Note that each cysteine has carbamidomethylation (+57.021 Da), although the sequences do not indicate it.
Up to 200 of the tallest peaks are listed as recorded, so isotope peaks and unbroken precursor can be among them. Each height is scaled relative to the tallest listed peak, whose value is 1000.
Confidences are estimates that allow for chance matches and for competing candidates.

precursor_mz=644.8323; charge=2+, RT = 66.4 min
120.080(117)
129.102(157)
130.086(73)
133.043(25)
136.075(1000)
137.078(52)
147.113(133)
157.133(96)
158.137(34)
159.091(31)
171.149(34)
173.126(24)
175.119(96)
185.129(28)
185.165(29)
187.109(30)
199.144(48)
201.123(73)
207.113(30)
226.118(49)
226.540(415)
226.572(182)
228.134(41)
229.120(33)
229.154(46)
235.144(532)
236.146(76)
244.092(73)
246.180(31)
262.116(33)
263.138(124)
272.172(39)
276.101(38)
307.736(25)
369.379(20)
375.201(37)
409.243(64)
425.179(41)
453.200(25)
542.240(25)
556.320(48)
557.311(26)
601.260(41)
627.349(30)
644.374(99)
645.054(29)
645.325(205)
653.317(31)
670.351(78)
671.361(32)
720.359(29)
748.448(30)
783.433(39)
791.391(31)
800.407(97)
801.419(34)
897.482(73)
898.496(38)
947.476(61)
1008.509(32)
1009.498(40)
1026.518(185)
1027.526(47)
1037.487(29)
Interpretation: YVENINFYVK (0.99)
Modifications: none | Formula: C62H89N13O17 | Precursor error: +0.1 ppm | Matched intensity: 59% | Protein match: Carbohydrate ABC transporter permease (CBS1_09110, A0AAE5XDI3) | Protein positions: 264-273 | Measured neutral mass: 1287.650 Da
What each peak is:
imm(Y): 136.08
a2+: 235.14
y8+: 1026.52
y1-H2O+: 129.10
y1+: 147.11
b2+: 263.14
imm(F): 120.08
y5+: 670.35
a2+ isotope: 236.15
y1-NH3+: 130.09
y7+: 897.48
internal EN: 244.09
y3+: 409.24
imm(Y) isotope: 137.08
y4+: 556.32
y8+ isotope: 1027.53
y2-NH3+: 229.15
internal NI: 228.13
internal NFY: 425.18
y8-NH3+: 1009.50
y6+: 783.43
internal INF: 375.20
internal NF: 262.12
y8-H2O+: 1008.51
y2+: 246.18
y5-NH3+: 653.32

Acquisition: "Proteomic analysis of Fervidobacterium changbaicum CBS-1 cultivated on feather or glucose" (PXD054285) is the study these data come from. The sample originates from Fervidobacterium changbaicum. The sample: strain: CBS-1; genome: CP026721. Proteins were digested with trypsin. Recorded on Orbitrap Exploris 480.